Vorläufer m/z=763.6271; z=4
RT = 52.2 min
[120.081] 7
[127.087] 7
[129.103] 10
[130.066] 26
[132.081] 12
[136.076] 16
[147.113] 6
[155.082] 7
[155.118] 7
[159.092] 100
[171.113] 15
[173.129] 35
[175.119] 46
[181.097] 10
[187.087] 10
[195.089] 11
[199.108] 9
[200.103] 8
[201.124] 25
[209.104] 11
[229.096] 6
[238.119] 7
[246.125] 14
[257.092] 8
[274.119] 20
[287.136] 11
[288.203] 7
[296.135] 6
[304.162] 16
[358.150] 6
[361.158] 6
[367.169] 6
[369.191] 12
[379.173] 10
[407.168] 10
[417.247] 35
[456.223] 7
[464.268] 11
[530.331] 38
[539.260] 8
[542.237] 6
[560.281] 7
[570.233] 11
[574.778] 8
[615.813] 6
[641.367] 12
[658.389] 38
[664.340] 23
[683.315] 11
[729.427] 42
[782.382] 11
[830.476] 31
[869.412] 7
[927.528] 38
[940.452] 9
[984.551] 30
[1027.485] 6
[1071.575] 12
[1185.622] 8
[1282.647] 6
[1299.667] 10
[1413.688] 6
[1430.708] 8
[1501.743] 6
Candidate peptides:
1. LSWSPDGHYLVSAHAMNNSGPTAQIIER - 0.99
Elemental formula: C133H203N39O42S
Calculated mass: 3050.4669 Da
Explained intensity: 78%
Bond coverage: 16 of 27
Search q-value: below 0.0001
Stretches of unproven order: L1-S2, W3-A13
Ions assigned:
* 175.12 = y1
* 304.16 = y2
* 417.25 = y3
* 530.33 = y4
* 658.39 = y5
* 729.43 = y6
* 830.48 = y7
* 927.53 = y8
* 464.27 = y8^2+
* 984.55 = y9
* 1071.58 = y10
* 1185.62 = y11
* 1299.67 = y12
* 1430.71 = y13
* 1501.74 = y14
* 201.12 = b2
* 1413.69 = b13
* 287.14 = y2-NH3
* 641.37 = y5-NH3
* 1282.65 = y12-NH3
* 369.19 = b3-H2O
* 456.22 = b4-H2O
* 173.13 = a2
* 127.09 = internal GP-CO
* 155.08 = internal GP
* 171.11 = internal PT-CO
* 181.10 = internal PT-H2O
* 195.09 = internal GH
* 199.11 = internal PT
* 200.10 = internal AQ
* 209.10 = internal AH
* 229.10 = internal NN
* 246.13 = internal SW-CO
* 274.12 = internal SW
* 296.14 = internal SAH
* 358.15 = internal GHY
* 407.17 = internal PDGH
* 570.23 = internal PDGHY
* 683.32 = internal PDGHYL
* 136.08 = Y immonium
* 159.09 = W immonium

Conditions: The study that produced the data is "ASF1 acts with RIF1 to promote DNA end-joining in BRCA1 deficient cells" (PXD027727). The sample under study is from Homo sapiens. Tandem affinity purification-mass spectrometry was used to find proteins bound to RIF1, a DNA end-joining factor acting downstream of 53BP1. SFB-tagged endogenous RIF1 (CRISPR knock-in) was purified from soluble and chromatin fractions of 293T cells. Reverse purifications used overexpressed SFB-tagged ASF1A or ASF1B. Recorded for this sample: strain: HEK293T; material: cells; genotype: overexpression of SFB-tagged ASF1A; treatment: bait: SFB-ASF1A; extract: tandem affinity purification. Peptides were produced with trypsin as the protease. Instrument = Q Exactive HF; fragmentation = HCD.